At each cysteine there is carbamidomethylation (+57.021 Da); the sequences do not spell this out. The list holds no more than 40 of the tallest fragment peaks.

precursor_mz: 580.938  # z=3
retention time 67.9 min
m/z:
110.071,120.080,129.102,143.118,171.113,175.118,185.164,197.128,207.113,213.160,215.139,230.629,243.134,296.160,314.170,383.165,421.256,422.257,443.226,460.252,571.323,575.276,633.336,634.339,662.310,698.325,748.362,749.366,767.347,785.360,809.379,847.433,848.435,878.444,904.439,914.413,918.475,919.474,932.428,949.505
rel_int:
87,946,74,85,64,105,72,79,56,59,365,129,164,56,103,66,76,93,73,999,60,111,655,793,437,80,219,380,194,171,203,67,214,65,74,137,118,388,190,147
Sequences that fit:
- GTSHPAFSFFSDPTSR (99%)
Modifications: none
Elemental formula: C78H109N21O25
Cleavages seen: 9 of 15
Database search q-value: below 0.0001
Source protein: Cysteine repeat modular protein A (TGRH88_069420, A0A7J6K144)
Protein positions: 247-262
Peak labels:
* 110.071 = imm. H
* 120.080 = imm. F
* 175.118 = y(1)
* 230.629 = y(4)++
* 383.165 = b(4)
* 443.226 = y(4)-NH3
* 460.252 = y(4)
* 575.276 = y(5)
* 662.310 = y(6)
* 698.325 = b(7)
* 748.362 = y(13)++
* 767.347 = b(8)-H2O
* 785.360 = b(8)
* 809.379 = y(7)
* 914.413 = b(9)-H2O
* 932.428 = b(9)
Likely interfering peptide: ELAVDPDFVR (2+), giving b(2) 243.134, b(3) 314.170, y(3) 421.256, y(5) 633.336, y(7) 847.433

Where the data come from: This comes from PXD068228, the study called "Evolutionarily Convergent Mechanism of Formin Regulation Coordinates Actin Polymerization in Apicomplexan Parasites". Sample organism: Toxoplasma gondii ME49. Recorded for this sample: strain: ME49; extract: in-gel tryptic digest. enzyme=trypsin. Run on Orbitrap Eclipse.